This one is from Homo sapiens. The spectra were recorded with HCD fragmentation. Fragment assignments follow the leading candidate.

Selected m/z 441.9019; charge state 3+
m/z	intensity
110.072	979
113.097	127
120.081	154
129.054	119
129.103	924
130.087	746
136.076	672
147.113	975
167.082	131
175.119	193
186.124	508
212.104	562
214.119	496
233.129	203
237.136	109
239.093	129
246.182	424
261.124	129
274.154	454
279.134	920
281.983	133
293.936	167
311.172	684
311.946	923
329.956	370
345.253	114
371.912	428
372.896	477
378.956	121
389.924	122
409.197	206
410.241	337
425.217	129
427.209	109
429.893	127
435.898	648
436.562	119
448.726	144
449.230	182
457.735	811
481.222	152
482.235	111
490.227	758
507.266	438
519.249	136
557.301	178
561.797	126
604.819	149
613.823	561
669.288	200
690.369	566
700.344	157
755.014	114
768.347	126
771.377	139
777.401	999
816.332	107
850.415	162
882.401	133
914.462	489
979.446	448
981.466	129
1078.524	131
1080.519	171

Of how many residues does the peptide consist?
Length: 12 residues.

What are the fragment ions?
147.113: y1
246.182: y2
345.253: y3
690.369: y6
777.401: y7
914.462: y8
457.735: y8(2+)
507.266: y9(2+)
613.823: y11(2+)
212.104: b2
311.172: b3
410.241: b4
274.154: b5(2+)
850.415: b8
979.446: b9
490.227: b9(2+)
1078.524: b10
129.103: y1-18
130.087: y1-17
448.726: y8-18(2+)
604.819: y11-18(2+)
481.222: b9-18(2+)
435.898: precursor-18(3+)
186.124: int(NV-28)
214.119: int(NV)
237.136: int(VH)
110.072: imm H

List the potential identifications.
PNVVHSSEEVVK, 99%

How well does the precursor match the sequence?
A theoretical m/z of 441.9016 puts the error at +0.6 ppm.